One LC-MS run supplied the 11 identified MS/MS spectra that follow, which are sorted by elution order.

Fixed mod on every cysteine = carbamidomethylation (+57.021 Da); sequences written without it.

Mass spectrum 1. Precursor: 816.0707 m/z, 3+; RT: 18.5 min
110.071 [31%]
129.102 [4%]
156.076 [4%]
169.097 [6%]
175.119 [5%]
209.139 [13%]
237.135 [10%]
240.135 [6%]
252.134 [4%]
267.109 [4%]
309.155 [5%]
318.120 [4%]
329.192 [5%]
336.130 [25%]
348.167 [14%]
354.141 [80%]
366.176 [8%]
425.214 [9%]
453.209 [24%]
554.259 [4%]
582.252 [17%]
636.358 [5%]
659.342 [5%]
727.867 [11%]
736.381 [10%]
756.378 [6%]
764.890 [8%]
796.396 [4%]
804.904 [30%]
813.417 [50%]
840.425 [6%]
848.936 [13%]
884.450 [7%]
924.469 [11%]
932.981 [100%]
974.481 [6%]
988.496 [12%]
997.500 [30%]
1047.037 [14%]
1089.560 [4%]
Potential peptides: {"SEHVEPAAPGPGPNGGGGGPAPARGPR": "90%"}
Intensity explained: 97%
Order not shown by the fragments: S1-H3, P11-G12, P13-R24, G25-P26
Explained peaks: 110.07 [imm(H)] | 169.10 [int(PA)] | 175.12 [y(1)] | 209.14 [int(HV-CO)] | 237.14 [int(HV)] | 240.14 [int(PAA)] | 252.13 [int(PGP)] | 267.11 [int(EH)] | 309.16 [int(PGPG)] | 329.19 [y(3)] | 336.13 [b(3)-H2O] | 348.17 [int(EHV-H2O)] | 354.14 [b(3)] | 366.18 [int(EHV)] | 425.21 [a(4)] | 453.21 [b(4)] | 554.26 [a(5)] | 582.25 [b(5)] | 636.36 [y(6)-NH3] | 659.34 [y(15)++] | 727.87 [y(17)-NH3++] | 736.38 [y(17)++] | 756.38 [y(18)-NH3++] | 764.89 [y(18)++] | 804.90 [y(19)-NH3++] | 813.42 [y(19)++] | 840.43 [y(20)-NH3++] | 848.94 [y(20)++] | 884.45 [y(21)++] | 924.47 [y(22)-NH3++] | 932.98 [y(22)++] | 988.50 [y(23)-H2O++] | 997.50 [y(23)++] | 1047.04 [y(24)++] | 1089.56 [y(13)-NH3]

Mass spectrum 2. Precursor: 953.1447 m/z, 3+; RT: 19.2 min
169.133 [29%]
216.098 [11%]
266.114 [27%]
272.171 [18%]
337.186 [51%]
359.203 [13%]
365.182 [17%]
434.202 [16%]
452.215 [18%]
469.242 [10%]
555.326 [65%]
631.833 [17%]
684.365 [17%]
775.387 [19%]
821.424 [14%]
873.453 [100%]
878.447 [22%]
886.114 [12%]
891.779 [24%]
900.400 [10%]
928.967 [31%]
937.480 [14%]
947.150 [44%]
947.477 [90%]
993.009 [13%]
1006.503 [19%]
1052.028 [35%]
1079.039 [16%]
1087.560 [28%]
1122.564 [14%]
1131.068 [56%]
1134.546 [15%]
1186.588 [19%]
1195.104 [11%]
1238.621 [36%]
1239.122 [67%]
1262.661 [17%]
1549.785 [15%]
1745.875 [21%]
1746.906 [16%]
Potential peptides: {"QGPVSQSATQQPVTADKQQGHEPVSPR": "99%"}
Intensity explained: 86%
Order not shown by the fragments: Q1-V4, T9-Q10, P12-V13, T14-D16, P23-V24, P26-R27
Explained peaks: 216.10 [int(SQ)] | 266.11 [b(3)-NH3] | 272.17 [y(2)] | 359.20 [y(3)] | 365.18 [b(4)-NH3] | 452.22 [b(5)-NH3] | 469.24 [b(5)] | 555.33 [y(5)] | 631.83 [y(11)++] | 684.37 [y(6)] | 775.39 [y(14)++] | 821.42 [y(7)] | 873.45 [y(16)++] | 878.45 [y(8)] | 928.97 [y(17)-NH3++] | 937.48 [y(17)++] | 947.15 [precursor-H2O+++] | 947.48 [precursor-NH3+++] | 993.01 [y(18)-NH3++] | 1006.50 [y(9)] | 1052.03 [y(19)++] | 1079.04 [b(21)-NH3++] | 1087.56 [y(20)++] | 1122.56 [y(21)-NH3++] | 1131.07 [y(21)++] | 1134.55 [y(10)] | 1186.59 [y(22)-NH3++] | 1195.10 [y(22)++] | 1238.62 [y(23)++] | 1239.12 [y(23)++ M+1] | 1262.66 [y(11)] | 1549.79 [y(14)] | 1745.88 [y(16)]

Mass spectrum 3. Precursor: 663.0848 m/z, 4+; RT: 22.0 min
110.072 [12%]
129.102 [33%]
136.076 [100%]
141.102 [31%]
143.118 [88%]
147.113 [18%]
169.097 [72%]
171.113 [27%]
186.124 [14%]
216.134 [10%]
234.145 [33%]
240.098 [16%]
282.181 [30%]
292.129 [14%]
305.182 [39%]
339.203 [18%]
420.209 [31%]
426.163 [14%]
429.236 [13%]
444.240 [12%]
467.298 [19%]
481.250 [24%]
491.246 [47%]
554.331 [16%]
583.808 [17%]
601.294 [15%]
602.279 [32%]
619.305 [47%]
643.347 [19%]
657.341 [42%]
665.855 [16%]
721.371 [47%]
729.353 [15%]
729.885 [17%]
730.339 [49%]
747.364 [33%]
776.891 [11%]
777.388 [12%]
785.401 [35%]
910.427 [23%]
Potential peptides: {"AVPALGKSPPHHSGFQQYQQADASK": "90%"}
Intensity explained: 75%
Order not shown by the fragments: A1-V2, P3-A4, L5-Q17
Explained peaks: 110.07 [imm(H)] | 129.10 [y(1)-H2O] | 136.08 [imm(Y)] | 141.10 [int(PA-CO)] | 143.12 [a(2)] | 147.11 [y(1)] | 169.10 [int(PA)] | 171.11 [b(2)] | 186.12 [int(GK)] | 216.13 [y(2)-H2O] | 234.15 [y(2)] | 282.18 [int(PAL)] | 292.13 [int(QY)] | 305.18 [y(3)] | 339.20 [b(4)] | 420.21 [y(4)] | 467.30 [int(PALGK)] | 491.25 [y(5)] | 554.33 [int(PALGKS)] | 601.29 [y(6)-H2O] | 602.28 [y(6)-NH3] | 619.31 [y(6)] | 729.35 [y(7)-H2O] | 730.34 [y(7)-NH3] | 747.36 [y(7)] | 910.43 [y(8)]

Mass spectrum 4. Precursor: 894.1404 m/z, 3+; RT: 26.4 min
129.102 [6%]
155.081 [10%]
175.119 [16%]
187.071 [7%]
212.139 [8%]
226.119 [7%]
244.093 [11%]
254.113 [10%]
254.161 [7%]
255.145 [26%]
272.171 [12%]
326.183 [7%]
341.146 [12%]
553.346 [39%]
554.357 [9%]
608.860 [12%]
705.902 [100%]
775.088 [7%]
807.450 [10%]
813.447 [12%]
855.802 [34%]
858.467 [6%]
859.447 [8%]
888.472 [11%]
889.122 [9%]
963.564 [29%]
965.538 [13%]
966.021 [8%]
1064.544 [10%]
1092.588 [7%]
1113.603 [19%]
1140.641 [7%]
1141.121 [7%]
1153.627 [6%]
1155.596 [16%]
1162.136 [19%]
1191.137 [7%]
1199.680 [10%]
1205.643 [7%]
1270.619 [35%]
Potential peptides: {"DAGPPPGAAPRPADGHPRPLAEPLAPR": "90%"}
Intensity explained: 72%
Order not shown by the fragments: P5-A13, G15-H16, P17-R18, P19-E22, P23-A25
Explained peaks: 155.08 [int(GP)] | 175.12 [y(1)] | 187.07 [b(2)] | 226.12 [int(AGP)] | 244.09 [b(3)] | 254.16 [y(2)-H2O] | 255.15 [y(2)-NH3] | 272.17 [y(2)] | 326.18 [y(3)-NH3] | 341.15 [b(4)] | 553.35 [y(5)] | 608.86 [y(11)++] | 705.90 [y(13)++] | 855.80 [y(26)+++] | 888.47 [precursor-NH3+++] | 963.56 [y(9)] | 1064.54 [b(22)++] | 1113.60 [y(22)-NH3++] | 1155.60 [b(13)] | 1199.68 [y(11)-NH3] | 1270.62 [b(14)]

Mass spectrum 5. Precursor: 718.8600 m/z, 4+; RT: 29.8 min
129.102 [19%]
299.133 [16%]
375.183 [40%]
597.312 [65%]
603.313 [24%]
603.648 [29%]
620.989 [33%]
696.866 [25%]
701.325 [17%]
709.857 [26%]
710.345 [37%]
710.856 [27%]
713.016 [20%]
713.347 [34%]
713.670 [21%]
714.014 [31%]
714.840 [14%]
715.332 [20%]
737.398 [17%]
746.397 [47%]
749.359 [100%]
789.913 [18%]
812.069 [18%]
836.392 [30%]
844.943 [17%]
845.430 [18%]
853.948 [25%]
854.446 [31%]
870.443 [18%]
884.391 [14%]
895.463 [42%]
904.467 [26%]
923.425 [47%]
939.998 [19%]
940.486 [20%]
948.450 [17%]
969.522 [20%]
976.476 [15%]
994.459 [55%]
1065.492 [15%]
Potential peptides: {"KNQTALDALHAQTVSQTAASSPQDAYR": "90%"}
Intensity explained: 55%
Order not shown by the fragments: K1-T13, P22-R27
Explained peaks: 375.18 [y(6)++] | 603.31 [b(17)+++] | 603.65 [b(17)+++ M+1] | 696.87 [b(13)++] | 737.40 [b(14)-H2O++] | 746.40 [b(14)++] | 749.36 [y(6)] | 789.91 [b(15)++] | 836.39 [y(7)] | 844.94 [b(16)-H2O++] | 845.43 [b(16)-NH3++] | 853.95 [b(16)++] | 854.45 [b(16)++ M+1] | 895.46 [b(17)-H2O++] | 904.47 [b(17)++] | 923.43 [y(8)] | 940.00 [b(18)++] | 994.46 [y(9)] | 1065.49 [y(10)]

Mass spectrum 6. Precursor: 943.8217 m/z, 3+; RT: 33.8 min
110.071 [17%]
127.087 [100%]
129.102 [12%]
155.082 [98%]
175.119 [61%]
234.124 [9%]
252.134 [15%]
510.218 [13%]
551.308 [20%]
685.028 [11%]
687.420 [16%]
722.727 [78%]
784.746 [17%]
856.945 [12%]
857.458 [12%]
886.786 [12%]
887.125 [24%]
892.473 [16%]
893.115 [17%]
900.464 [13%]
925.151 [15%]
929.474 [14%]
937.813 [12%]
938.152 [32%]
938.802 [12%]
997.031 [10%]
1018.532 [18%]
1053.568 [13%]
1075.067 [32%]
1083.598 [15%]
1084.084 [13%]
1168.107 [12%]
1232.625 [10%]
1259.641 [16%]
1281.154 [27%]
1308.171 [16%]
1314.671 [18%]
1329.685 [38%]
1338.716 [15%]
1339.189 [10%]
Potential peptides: {"GPPPEADLPRSPGNLTEREELAGSLAR": "90%"}
Intensity explained: 62%
Order not shown by the fragments: G1-P2, P4-D7, L8-R10, P12-E17, R18-E20, L21-A26
Explained peaks: 127.09 [a(2)] | 155.08 [b(2)] | 175.12 [y(1)] | 234.12 [b(3)-H2O] | 252.13 [b(3)] | 510.22 [int(PPEAD)] | 551.31 [y(10)++] | 687.42 [y(7)] | 856.95 [y(16)++] | 900.46 [y(17)++] | 937.81 [precursor-H2O+++] | 938.15 [precursor-NH3+++] | 1018.53 [y(19)-NH3++] | 1075.07 [y(20)-NH3++] | 1083.60 [y(20)++] | 1168.11 [y(22)-NH3++] | 1232.63 [y(23)-NH3++] | 1281.15 [y(24)-NH3++] | 1314.67 [y(12)-NH3] | 1329.69 [y(25)-NH3++]

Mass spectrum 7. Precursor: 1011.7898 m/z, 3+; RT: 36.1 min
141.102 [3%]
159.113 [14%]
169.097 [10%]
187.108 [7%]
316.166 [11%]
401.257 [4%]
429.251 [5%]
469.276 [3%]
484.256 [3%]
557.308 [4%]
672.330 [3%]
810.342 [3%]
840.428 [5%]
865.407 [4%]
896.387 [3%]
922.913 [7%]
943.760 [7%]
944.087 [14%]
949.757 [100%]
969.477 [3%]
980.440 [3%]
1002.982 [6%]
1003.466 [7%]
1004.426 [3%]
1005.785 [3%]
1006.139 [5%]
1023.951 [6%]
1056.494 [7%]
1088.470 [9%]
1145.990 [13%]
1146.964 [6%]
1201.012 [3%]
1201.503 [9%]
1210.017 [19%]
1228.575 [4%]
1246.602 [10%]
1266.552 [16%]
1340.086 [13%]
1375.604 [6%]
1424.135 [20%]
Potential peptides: {"SVPAFLQDESDDRETDTASESSYQLSR": "99%"}
Intensity explained: 80%
Order not shown by the fragments: S1-V2, R13-D16, T17-A18, S21-R27
Explained peaks: 159.11 [a(2)] | 169.10 [b(2)-H2O] | 187.11 [b(2)] | 316.17 [int(PAF)] | 429.25 [int(PAFL)] | 484.26 [b(5)-H2O] | 557.31 [int(PAFLQ)] | 840.43 [y(7)] | 865.41 [y(15)++] | 922.91 [y(16)++] | 949.76 [y(25)+++] | 969.48 [y(8)] | 980.44 [y(17)++] | 1005.79 [precursor-H2O+++] | 1023.95 [y(18)++] | 1056.49 [y(9)] | 1088.47 [y(19)++] | 1145.99 [y(20)++] | 1201.01 [y(21)-H2O++] | 1201.50 [y(21)-NH3++] | 1210.02 [y(21)++] | 1228.58 [y(11)] | 1266.55 [y(22)++] | 1340.09 [y(23)++] | 1375.60 [y(24)++] | 1424.14 [y(25)++]

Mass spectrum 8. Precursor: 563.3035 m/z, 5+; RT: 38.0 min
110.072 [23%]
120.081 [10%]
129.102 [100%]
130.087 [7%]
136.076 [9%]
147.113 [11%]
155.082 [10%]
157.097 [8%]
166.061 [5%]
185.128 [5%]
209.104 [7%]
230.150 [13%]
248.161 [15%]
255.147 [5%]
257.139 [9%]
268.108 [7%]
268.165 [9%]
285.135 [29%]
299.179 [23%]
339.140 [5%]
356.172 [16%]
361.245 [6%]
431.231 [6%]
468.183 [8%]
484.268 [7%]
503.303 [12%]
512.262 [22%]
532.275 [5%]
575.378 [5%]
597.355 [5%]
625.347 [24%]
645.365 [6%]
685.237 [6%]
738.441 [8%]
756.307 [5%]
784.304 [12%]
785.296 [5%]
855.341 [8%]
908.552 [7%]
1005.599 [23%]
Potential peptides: {"GVFHAIVSGGHECGVATKPGIYTLLTK": "90%"}
Intensity explained: 84%
Order not shown by the fragments: G1-V2, F3-A5, V7-K18, G20-I21, T23-L24
Explained peaks: 110.07 [imm(H)] | 120.08 [imm(F)] | 129.10 [a(2)] | 130.09 [y(1)-NH3] | 136.08 [imm(Y)] | 147.11 [y(1)] | 155.08 [int(PG)] | 157.10 [b(2)] | 185.13 [int(AI)] | 209.10 [int(HA)] | 230.15 [y(2)-H2O] | 248.16 [y(2)] | 257.14 [int(FH-CO)] | 268.17 [int(PGI)] | 285.14 [int(FH)] | 339.14 [int(SGGH)] | 356.17 [int(FHA)] | 361.25 [y(3)] | 431.23 [int(PGIY)] | 484.27 [a(5)] | 503.30 [y(9)++] | 512.26 [b(5)] | 532.28 [int(PGIYT)] | 575.38 [y(5)] | 597.36 [a(6)] | 625.35 [b(6)] | 645.37 [int(PGIYTL)] | 738.44 [y(6)] | 908.55 [y(8)] | 1005.60 [y(9)]

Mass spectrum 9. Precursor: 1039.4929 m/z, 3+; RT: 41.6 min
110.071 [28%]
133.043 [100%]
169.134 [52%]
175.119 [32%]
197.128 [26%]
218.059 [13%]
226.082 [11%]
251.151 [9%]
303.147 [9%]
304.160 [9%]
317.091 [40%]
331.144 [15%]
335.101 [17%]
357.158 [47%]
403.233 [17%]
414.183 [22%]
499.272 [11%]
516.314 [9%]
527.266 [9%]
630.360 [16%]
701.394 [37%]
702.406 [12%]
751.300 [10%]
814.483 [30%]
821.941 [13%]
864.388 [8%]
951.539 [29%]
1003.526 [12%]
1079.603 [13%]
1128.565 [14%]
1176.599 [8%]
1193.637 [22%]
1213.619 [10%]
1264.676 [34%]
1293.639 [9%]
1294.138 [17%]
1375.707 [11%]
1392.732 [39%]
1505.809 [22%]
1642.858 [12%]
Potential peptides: {"SSCPVCGISYSFEHLQANQHLANIVER": "99%"}
Intensity explained: 93%
Order not shown by the fragments: S1-C3, P4-V5, G7-I8, S9-Y10, S11-E13
Explained peaks: 110.07 [imm(H)] | 133.04 [imm(C(cam))] | 169.13 [int(PV-CO)] | 175.12 [y(1)] | 197.13 [int(PV)] | 218.06 [int(CG)] | 251.15 [int(HL)] | 304.16 [y(2)] | 317.09 [b(3)-H2O] | 331.14 [int(CGI)] | 335.10 [b(3)] | 357.16 [int(CPV)] | 403.23 [y(3)] | 414.18 [int(PVCG)] | 516.31 [y(4)] | 527.27 [int(PVCGI)] | 630.36 [y(5)] | 701.39 [y(6)] | 814.48 [y(7)] | 821.94 [y(14)++] | 951.54 [y(8)] | 1003.53 [y(17)++] | 1079.60 [y(9)] | 1128.57 [y(19)++] | 1176.60 [y(10)-NH3] | 1193.64 [y(10)] | 1213.62 [y(21)++] | 1264.68 [y(11)] | 1293.64 [y(22)++] | 1294.14 [y(22)++ M+1] | 1375.71 [y(12)-NH3] | 1392.73 [y(12)] | 1505.81 [y(13)] | 1642.86 [y(14)]

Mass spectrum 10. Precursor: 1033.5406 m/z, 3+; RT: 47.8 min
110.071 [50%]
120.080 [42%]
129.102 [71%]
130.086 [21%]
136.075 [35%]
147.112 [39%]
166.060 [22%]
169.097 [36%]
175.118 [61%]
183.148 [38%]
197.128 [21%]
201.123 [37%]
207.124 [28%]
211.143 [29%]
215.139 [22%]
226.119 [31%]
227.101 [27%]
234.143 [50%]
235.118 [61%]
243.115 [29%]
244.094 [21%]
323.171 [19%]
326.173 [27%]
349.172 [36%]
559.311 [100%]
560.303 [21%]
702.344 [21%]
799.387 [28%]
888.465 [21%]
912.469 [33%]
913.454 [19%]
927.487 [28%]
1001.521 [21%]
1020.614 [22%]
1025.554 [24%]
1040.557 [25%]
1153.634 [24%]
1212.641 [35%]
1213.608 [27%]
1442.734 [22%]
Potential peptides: {"KPPMTCLVLICEPIPHPSNIEIPLDSK": "90%"}
Intensity explained: 40%
Order not shown by the fragments: K1-V8, C11-E12, P13-H16, P17-I22, P23-L24
Explained peaks: 110.07 [imm(H)] | 129.10 [y(1)-H2O] | 130.09 [y(1)-NH3] | 147.11 [y(1)] | 234.14 [y(2)] | 326.17 [int(PLD)] | 349.17 [y(3)] | 559.31 [y(5)] | 927.49 [b(8)] | 1040.56 [b(9)] | 1153.63 [b(10)] | 1212.64 [y(11)] | 1442.73 [b(12)]

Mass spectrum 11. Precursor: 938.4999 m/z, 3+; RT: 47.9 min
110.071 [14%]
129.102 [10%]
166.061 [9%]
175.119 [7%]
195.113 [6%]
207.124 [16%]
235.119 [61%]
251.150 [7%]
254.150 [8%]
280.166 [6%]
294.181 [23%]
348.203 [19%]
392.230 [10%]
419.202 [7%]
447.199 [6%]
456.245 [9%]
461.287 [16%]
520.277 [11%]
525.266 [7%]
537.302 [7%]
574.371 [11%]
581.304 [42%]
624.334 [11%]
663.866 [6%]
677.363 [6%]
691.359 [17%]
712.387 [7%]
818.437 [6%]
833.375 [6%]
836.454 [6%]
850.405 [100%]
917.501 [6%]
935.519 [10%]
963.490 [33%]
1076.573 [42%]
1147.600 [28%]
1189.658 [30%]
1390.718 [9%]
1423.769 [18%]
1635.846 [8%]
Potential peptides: {"DKPPVPSSLASVPDPHLLLPGDFSATR": "90%"}
Intensity explained: 78%
Order not shown by the fragments: D1-V5, P6-V12, P13-D14, P20-D22, F23-T26
Explained peaks: 110.07 [imm(H)] | 175.12 [y(1)] | 195.11 [int(PP)] | 207.12 [int(PH-CO)] | 235.12 [int(PH)] | 251.15 [int(HL)] | 294.18 [int(PPV)] | 348.20 [int(PHL)] | 447.20 [int(PDPH)] | 456.25 [int(PSSLA)] | 461.29 [int(PHLL)] | 520.28 [b(5)-NH3] | 537.30 [b(5)] | 574.37 [int(PHLLL)] | 581.30 [y(5)] | 663.87 [y(12)++] | 712.39 [y(13)++] | 833.38 [y(8)-NH3] | 850.41 [y(8)] | 963.49 [y(9)] | 1076.57 [y(10)] | 1189.66 [y(11)] | 1390.72 [b(14)] | 1423.77 [y(13)] | 1635.85 [y(15)]

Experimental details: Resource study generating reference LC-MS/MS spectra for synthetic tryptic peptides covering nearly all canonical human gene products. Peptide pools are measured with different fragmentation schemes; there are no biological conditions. Conditions of this sample: run type: standard. The peptide ions were fragmented by HCD. No biological sample was used; the peptides were synthesised.